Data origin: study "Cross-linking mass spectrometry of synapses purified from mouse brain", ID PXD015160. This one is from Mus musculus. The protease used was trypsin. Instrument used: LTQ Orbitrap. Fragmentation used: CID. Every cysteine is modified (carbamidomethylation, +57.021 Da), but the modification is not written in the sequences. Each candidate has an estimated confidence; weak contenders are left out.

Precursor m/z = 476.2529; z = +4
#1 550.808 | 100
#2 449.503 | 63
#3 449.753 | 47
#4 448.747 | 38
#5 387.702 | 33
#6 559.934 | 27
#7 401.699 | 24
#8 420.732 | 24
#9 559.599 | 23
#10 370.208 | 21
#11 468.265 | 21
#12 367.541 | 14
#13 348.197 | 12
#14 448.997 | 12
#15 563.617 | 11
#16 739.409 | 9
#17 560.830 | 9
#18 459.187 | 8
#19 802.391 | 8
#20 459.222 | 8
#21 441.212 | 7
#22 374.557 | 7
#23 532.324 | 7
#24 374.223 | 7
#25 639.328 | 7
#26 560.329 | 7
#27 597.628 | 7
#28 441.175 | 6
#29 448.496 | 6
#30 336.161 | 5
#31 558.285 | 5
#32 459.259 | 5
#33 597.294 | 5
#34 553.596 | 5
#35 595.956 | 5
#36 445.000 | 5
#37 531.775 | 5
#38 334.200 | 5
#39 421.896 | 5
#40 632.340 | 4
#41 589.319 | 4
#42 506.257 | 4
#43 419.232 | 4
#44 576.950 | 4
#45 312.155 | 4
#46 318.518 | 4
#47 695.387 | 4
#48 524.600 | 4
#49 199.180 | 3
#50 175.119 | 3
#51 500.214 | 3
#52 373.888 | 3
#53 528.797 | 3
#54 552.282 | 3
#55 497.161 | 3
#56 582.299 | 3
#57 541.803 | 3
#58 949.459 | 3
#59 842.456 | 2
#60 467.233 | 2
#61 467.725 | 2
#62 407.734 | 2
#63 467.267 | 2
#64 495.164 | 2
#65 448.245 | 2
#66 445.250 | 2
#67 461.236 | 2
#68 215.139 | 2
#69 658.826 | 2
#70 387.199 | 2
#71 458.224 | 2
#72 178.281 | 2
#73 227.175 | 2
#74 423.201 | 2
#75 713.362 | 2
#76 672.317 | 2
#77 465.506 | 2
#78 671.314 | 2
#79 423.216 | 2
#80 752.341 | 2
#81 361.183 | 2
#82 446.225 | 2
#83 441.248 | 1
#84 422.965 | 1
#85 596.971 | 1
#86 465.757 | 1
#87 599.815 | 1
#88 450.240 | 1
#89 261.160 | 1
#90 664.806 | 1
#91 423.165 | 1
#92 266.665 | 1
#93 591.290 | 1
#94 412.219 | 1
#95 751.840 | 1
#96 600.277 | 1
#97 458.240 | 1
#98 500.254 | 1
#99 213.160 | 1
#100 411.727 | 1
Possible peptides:
* IH[+15.9949]VCLYFITPTGHSLK, 35%
Precursor neutral mass: 1900.982 Da
Peak identities: 550.81 [y10++], 401.70 [b6++], 420.73 [y8++], 370.21 [y7++], 468.27 [y9-H2O++], 367.54 [y10+++], 739.41 [y7], 802.39 [b6], 639.33 [b5], 459.26 [internal-FITP], 531.78 [b8++], 421.90 [y11+++], 632.34 [y11++], 318.52 [y9+++], 582.30 [b9++], 541.80 [y10-H2O++], 949.46 [b7], 596.97 [y15+++], 412.22 [y8-NH3++], 411.73 [y8-H2O++]